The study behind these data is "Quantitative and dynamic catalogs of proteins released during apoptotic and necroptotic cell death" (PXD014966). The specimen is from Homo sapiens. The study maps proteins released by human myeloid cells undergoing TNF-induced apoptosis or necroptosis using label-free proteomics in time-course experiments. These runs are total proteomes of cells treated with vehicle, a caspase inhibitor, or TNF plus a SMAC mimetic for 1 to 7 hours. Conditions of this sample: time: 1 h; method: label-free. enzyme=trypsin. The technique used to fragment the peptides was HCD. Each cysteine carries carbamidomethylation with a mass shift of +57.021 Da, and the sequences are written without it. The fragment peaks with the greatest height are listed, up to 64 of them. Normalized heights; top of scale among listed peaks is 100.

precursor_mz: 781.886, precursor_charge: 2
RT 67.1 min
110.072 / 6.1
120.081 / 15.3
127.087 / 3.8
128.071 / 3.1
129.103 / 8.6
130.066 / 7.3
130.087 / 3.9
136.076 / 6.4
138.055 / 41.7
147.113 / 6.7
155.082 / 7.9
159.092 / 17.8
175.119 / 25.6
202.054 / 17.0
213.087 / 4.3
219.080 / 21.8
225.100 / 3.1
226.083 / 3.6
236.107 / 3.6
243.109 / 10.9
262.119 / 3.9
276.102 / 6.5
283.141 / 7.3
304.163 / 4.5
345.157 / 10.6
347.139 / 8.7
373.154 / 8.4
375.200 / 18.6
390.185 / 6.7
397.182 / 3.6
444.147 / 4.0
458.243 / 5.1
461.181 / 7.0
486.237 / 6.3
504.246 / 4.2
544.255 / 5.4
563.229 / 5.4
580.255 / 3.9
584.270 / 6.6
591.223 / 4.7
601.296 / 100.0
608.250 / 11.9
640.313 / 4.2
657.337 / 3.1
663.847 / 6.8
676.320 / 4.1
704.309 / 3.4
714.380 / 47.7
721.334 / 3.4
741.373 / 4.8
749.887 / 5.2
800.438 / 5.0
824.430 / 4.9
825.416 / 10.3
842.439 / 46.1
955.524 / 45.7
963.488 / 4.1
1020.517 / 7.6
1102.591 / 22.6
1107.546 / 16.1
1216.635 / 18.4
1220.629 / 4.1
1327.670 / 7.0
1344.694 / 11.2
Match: AM[+15.9949]QNFLQLPEAER
Confidence in the match: 0.99
Chemical formula: C67H107N19O22S
Share of listed intensity explained: 70%
Bonds covered: 11 of 12
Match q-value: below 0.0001
Organism: Homo sapiens
Annotated peaks: [(601.30, "y5"), (714.38, "y6"), (842.44, "y7"), (955.52, "y8"), (175.12, "y1"), (1102.59, "y9"), (219.08, "b2"), (375.20, "y3"), (1216.64, "y10"), (120.08, "immonium F"), (608.25, "b5"), (1344.69, "y11"), (243.11, "internal QN"), (825.42, "y7-NH3"), (347.14, "b3"), (155.08, "b2-CH4SO"), (283.14, "b3-CH4SO"), (461.18, "b4"), (1327.67, "y11-NH3"), (663.85, "y11-H2O²⁺"), (584.27, "y5-NH3"), (276.10, "internal M[+15.9949]Q"), (486.24, "y4-H2O"), (544.26, "b5-CH4SO"), (749.89, "precursor-CH4SO²⁺"), (824.43, "y7-H2O"), (591.22, "b5-NH3"), (304.16, "y2"), (504.25, "y4"), (580.26, "a5"), (262.12, "internal NF"), (397.18, "b4-CH4SO"), (704.31, "b6-NH3"), (721.33, "b6"), (657.34, "b6-CH4SO")]